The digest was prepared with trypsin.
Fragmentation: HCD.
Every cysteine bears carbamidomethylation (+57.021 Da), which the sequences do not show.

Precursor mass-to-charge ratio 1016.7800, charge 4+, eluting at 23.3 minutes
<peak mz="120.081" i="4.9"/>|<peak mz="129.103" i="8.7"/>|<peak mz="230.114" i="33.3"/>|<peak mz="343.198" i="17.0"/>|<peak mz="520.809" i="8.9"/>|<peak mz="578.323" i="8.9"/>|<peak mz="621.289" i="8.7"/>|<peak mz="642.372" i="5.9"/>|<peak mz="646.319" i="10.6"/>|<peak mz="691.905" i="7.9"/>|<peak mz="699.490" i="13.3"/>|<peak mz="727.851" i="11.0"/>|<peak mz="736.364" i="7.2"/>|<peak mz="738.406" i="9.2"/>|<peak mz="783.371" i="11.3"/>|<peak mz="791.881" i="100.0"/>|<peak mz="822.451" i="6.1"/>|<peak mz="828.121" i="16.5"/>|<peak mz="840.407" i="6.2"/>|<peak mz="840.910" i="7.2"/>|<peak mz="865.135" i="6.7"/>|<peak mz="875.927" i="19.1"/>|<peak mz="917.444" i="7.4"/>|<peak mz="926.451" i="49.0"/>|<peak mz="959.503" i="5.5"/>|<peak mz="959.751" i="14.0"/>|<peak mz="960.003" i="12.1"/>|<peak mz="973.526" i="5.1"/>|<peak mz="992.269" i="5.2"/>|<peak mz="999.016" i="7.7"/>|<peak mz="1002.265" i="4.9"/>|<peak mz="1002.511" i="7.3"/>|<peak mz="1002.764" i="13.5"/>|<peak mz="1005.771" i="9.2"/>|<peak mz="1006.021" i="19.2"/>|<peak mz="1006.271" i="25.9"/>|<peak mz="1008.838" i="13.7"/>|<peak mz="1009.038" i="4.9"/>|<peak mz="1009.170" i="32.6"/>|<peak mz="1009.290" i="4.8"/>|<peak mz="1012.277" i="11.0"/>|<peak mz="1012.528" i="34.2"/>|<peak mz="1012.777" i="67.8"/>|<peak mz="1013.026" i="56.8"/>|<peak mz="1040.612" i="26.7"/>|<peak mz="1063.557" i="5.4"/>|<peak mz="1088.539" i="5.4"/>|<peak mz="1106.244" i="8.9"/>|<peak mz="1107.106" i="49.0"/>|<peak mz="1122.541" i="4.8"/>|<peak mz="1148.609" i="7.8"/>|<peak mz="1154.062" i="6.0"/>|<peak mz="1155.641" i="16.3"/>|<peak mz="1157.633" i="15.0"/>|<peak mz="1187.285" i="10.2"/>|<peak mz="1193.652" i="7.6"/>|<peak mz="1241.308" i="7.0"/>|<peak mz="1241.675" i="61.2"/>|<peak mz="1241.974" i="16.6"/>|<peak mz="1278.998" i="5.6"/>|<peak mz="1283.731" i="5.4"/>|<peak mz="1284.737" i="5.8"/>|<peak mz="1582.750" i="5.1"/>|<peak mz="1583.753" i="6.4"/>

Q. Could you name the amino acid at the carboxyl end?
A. Arginine, symbol R.

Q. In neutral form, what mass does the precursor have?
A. M = (m/z − 1.00728) × 4 = 4063.091 Da.

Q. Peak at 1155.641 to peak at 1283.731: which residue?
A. A difference of 128.090 is observed; it matches lysine (K), residue mass 128.095.

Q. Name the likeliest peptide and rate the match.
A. TQLYDKQREEYQPATPGLGMFVEVKDPEDKVILAR (0.99)

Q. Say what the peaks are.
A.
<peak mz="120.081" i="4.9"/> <Imm-F>|<peak mz="129.103" i="8.7"/> <n/a>|<peak mz="230.114" i="33.3"/> <b2>|<peak mz="343.198" i="17.0"/> <b3>|<peak mz="520.809" i="8.9"/> <y9++>|<peak mz="578.323" i="8.9"/> <y10++>|<peak mz="621.289" i="8.7"/> <b5>|<peak mz="642.372" i="5.9"/> <y11++>|<peak mz="646.319" i="10.6"/> <b10++>|<peak mz="691.905" i="7.9"/> <y12++>|<peak mz="699.490" i="13.3"/> <y6>|<peak mz="727.851" i="11.0"/> <b11++>|<peak mz="736.364" i="7.2"/> <n/a>|<peak mz="738.406" i="9.2"/> <y20+++>|<peak mz="783.371" i="11.3"/> <b12-NH3++>|<peak mz="791.881" i="100.0"/> <b12++>|<peak mz="822.451" i="6.1"/> <n/a>|<peak mz="828.121" i="16.5"/> <y23+++>|<peak mz="840.407" i="6.2"/> <b13++>|<peak mz="840.910" i="7.2"/> <b13++ M+1>|<peak mz="865.135" i="6.7"/> <n/a>|<peak mz="875.927" i="19.1"/> <b14++>|<peak mz="917.444" i="7.4"/> <b15-H2O++>|<peak mz="926.451" i="49.0"/> <b15++>|<peak mz="959.503" i="5.5"/> <y33++++>|<peak mz="959.751" i="14.0"/> <y33++++ M+1>|<peak mz="960.003" i="12.1"/> <y33++++ M+2>|<peak mz="973.526" i="5.1"/> <y17++>|<peak mz="992.269" i="5.2"/> <n/a>|<peak mz="999.016" i="7.7"/> <n/a>|<peak mz="1002.265" i="4.9"/> <n/a>|<peak mz="1002.511" i="7.3"/> <n/a>|<peak mz="1002.764" i="13.5"/> <n/a>|<peak mz="1005.771" i="9.2"/> <n/a>|<peak mz="1006.021" i="19.2"/> <n/a>|<peak mz="1006.271" i="25.9"/> <n/a>|<peak mz="1008.838" i="13.7"/> <b26+++>|<peak mz="1009.038" i="4.9"/> <n/a>|<peak mz="1009.170" i="32.6"/> <b26+++ M+1>|<peak mz="1009.290" i="4.8"/> <n/a>|<peak mz="1012.277" i="11.0"/> <prec-H2O++++>|<peak mz="1012.528" i="34.2"/> <prec-NH3++++>|<peak mz="1012.777" i="67.8"/> <prec-NH3++++ M+1>|<peak mz="1013.026" i="56.8"/> <prec-NH3++++ M+2>|<peak mz="1040.612" i="26.7"/> <y9>|<peak mz="1063.557" i="5.4"/> <n/a>|<peak mz="1088.539" i="5.4"/> <b19++>|<peak mz="1106.244" i="8.9"/> <n/a>|<peak mz="1107.106" i="49.0"/> <y20++>|<peak mz="1122.541" i="4.8"/> <b29+++>|<peak mz="1148.609" i="7.8"/> <y30+++>|<peak mz="1154.062" i="6.0"/> <b20++>|<peak mz="1155.641" i="16.3"/> <y10>|<peak mz="1157.633" i="15.0"/> <y21++>|<peak mz="1187.285" i="10.2"/> <n/a>|<peak mz="1193.652" i="7.6"/> <n/a>|<peak mz="1241.308" i="7.0"/> <y32+++>|<peak mz="1241.675" i="61.2"/> <y23++>|<peak mz="1241.974" i="16.6"/> <n/a>|<peak mz="1278.998" i="5.6"/> <y33+++>|<peak mz="1283.731" i="5.4"/> <y11>|<peak mz="1284.737" i="5.8"/> <y11 M+1>|<peak mz="1582.750" i="5.1"/> <b12>|<peak mz="1583.753" i="6.4"/> <b12 M+1>